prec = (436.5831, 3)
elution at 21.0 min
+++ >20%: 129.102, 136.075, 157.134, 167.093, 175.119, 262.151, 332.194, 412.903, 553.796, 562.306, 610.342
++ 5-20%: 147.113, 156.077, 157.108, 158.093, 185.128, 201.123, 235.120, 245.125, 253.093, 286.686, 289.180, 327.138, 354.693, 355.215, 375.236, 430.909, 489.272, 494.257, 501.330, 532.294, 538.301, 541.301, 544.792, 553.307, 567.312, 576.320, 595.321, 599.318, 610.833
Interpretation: ALEQ(+0.98)RHAGLRR
Assignment confidence: strong
Modifications: deamidation on Q4
Chemical formula: C54H94N22O16
Calculated monoisotopic mass: 1306.7218 Da
Intensity explained: 59%
Bond coverage: 7 of 10
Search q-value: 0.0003
Protein: Filensin (BFSP1, Q12934)
Residues: 60-70
Order not shown by the fragments: Q4-R5, G8-R10
Fragment ions: 175.12 y1, 501.33 y4, 286.69 y5^2, 355.22 y6^2, 332.19 y8^3, 562.31 y9^2, 412.90 y10^3, 185.13 b2, 599.32 b5, 567.31 b10^2, 157.11 y1-H2O, 158.09 y1-NH3, 489.27 y8-NH3^2, 553.31 y9-H2O^2, 553.80 y9-NH3^2, 610.34 y10-NH3^2, 157.13 a2, 430.91 p-NH3^3

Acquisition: Taxon: Homo sapiens. Protease: trypsin. Spectra were recorded on Q Exactive using HCD fragmentation.